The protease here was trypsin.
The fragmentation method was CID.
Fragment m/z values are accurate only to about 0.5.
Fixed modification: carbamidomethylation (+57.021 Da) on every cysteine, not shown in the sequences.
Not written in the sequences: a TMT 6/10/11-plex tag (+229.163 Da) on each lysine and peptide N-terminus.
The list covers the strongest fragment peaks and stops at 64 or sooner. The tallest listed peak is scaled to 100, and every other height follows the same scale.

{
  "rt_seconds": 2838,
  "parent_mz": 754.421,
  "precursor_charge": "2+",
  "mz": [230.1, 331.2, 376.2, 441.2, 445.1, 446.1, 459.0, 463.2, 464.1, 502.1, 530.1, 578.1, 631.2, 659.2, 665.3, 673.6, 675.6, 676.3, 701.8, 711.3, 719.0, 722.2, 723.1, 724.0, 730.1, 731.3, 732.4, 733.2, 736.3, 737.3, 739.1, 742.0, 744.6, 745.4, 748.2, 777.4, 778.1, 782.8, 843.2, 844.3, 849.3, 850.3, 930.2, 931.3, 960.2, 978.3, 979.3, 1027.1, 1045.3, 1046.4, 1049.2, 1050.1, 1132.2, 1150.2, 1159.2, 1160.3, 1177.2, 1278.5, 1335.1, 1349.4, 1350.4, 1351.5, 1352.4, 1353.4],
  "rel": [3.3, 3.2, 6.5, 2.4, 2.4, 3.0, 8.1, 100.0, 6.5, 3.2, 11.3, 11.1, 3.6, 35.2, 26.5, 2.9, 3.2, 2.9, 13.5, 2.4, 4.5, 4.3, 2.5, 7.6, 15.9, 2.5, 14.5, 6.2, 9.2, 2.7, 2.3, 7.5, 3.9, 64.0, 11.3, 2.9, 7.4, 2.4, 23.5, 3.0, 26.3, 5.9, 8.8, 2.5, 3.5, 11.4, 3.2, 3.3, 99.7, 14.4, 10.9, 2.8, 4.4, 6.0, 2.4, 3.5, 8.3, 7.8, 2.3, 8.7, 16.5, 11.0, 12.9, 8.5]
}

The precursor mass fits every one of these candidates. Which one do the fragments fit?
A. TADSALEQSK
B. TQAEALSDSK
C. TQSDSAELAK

Answer B: TQAEALSDSK.

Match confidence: 0.99
Ion assignments:
y1+	376.2
b2-H2O+	441.2
y2-H2O+	445.1
y2-NH3+	446.1
b2+	459.0
y2+	463.2
y2+ isotope	464.1
a3+	502.1
b3+	530.1
y3+	578.1
a4+	631.2
b4+	659.2
y4+	665.3
b5+	730.1
prec-H2O++	745.4
y5+	778.1
b6+	843.2
b6+ isotope	844.3
y6+	849.3
y6+ isotope	850.3
b7+	930.2
b7+ isotope	931.3
y7-H2O+	960.2
y7+	978.3
y7+ isotope	979.3
b8+	1045.3
b8+ isotope	1046.4
y8+	1049.2
y8+ isotope	1050.1
b9+	1132.2
y9-NH3+	1160.3
y9+	1177.2